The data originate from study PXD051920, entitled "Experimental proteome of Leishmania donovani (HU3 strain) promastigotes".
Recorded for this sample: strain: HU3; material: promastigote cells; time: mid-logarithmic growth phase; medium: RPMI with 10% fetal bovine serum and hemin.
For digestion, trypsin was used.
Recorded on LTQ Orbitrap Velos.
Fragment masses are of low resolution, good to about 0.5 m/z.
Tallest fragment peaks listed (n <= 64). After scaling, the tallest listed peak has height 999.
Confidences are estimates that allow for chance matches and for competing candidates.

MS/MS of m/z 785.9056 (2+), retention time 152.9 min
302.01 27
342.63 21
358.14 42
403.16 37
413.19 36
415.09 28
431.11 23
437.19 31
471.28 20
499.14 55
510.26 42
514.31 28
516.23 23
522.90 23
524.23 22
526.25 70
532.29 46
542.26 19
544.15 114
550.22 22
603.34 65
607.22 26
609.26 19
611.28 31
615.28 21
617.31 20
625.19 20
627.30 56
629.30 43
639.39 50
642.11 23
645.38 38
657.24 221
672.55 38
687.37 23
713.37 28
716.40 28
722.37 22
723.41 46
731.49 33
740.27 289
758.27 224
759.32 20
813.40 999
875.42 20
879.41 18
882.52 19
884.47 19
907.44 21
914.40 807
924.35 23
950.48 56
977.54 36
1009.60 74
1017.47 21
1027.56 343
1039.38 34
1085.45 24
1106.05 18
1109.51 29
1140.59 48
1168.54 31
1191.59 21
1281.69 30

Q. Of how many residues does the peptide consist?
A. 14 residues in total.

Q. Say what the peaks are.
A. 813.40 [y7], 914.40 [y8], 1027.56 [y9], 740.27 [b7-18], 758.27 [b7], 657.24 [b6], 544.15 [b5], 1009.60 [y9-18], 526.25 [b5-18], 603.34 [y5], 950.48 [b9-18], 1140.59 [y10], 532.29 [y4], 629.30 [a6], 413.19 [b4-18], 1039.38 [b10], 1168.54 [b11], 1281.69 [b12], 716.40 [y6], 302.01 [b3], 516.23 [a5], 431.11 [b4], 759.32 [b7 iso1]

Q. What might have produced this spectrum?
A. ADDELLTPIAEIDR
Match probability: 0.99

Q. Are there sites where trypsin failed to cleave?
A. There are none.

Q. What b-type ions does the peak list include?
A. b3, b4, b5, b6, b7, b10, b11 and b12.